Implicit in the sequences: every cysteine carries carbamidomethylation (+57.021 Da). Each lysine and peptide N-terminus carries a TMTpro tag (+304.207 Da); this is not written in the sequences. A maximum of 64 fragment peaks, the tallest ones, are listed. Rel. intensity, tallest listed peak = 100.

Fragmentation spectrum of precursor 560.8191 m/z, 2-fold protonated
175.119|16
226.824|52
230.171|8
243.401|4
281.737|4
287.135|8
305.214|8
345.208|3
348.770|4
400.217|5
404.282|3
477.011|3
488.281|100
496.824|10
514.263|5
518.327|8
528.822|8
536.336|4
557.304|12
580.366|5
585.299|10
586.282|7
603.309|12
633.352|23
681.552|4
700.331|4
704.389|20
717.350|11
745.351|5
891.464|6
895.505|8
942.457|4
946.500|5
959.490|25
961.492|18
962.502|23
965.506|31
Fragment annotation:
- y1 +R, 175.119
- y4 +AIE, 488.281
- y5 +N[Deamidated], 603.309
- y6 +N, 717.350
- b1 +V, 404.282
- b2 +N, 518.327
- b3 +N[Deamidated], 633.352
- b4 +A, 704.389
- y2-NH3, 287.135
- y3-NH3, 400.217
- y5-H2O, 585.299
- y5-NH3, 586.282
- y6-NH3, 700.331
- whole tag, 305.214
Matches:
1. VNN[Deamidated]AIER | very strong, 99%
Modifications: deamidation on N3
Molecular formula: C41[13C]7H82N12[15N]2O16
Theoretical neutral mass: 1119.6209 Da
Mass error: +2.5 ppm
Explained intensity: 48%
Precursor neutral mass: 1119.624 Da
Order not shown by the fragments: I5-E6

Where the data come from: The digesting enzyme was trypsin. Spectra from Orbitrap Fusion Lumos.